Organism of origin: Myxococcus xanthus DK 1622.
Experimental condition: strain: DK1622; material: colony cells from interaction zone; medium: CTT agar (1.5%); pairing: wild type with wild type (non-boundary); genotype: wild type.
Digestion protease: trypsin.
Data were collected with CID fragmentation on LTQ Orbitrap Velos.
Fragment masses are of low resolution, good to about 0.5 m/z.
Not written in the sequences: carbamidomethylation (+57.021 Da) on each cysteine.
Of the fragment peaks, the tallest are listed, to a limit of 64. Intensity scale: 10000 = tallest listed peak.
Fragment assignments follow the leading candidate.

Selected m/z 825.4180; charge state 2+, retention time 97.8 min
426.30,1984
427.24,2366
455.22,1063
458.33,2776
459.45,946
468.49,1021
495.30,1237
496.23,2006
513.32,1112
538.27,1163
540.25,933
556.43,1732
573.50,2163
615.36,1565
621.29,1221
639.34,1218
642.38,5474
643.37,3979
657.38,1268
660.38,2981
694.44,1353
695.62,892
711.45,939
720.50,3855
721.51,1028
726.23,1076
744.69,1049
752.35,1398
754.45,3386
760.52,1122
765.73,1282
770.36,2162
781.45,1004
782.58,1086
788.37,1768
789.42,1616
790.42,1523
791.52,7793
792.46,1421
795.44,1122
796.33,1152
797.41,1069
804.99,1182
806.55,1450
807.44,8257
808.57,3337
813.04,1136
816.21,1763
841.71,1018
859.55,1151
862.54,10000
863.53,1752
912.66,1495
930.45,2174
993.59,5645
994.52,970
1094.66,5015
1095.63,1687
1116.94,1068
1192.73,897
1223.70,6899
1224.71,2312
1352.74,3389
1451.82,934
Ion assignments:
458.33	y4
573.50	y5 +D
720.50	y6 +F
791.52	y7 +A
862.54	y8 +A
993.59	y9 +M
1094.66	y10 +T
1223.70	y11 +E
1352.74	y12 +E
1451.82	y13 +V
427.24	b4
556.43	b5 +E
657.38	b6 +T
788.37	b7 +M
859.55	b8 +A
930.45	b9 +A
1192.73	b11 +FD
538.27	b5-H2O
639.34	b6-H2O
770.36	b7-H2O
459.45	y4 iso1
721.51	y6 iso1
792.46	y7 iso1
863.53	y8 iso1
994.52	y9 iso1
1095.63	y10 iso1
1224.71	y11 iso1
Possible peptides:
* TPVEETMAAFDALVR | 99%
PTMs: none
Elemental formula: C72H116N18O24S
Monoisotopic mass: 1648.8131 Da
Specificity: one end was not made by the enzyme
Order not fixed by the main ion series: T1-P2, A12-R15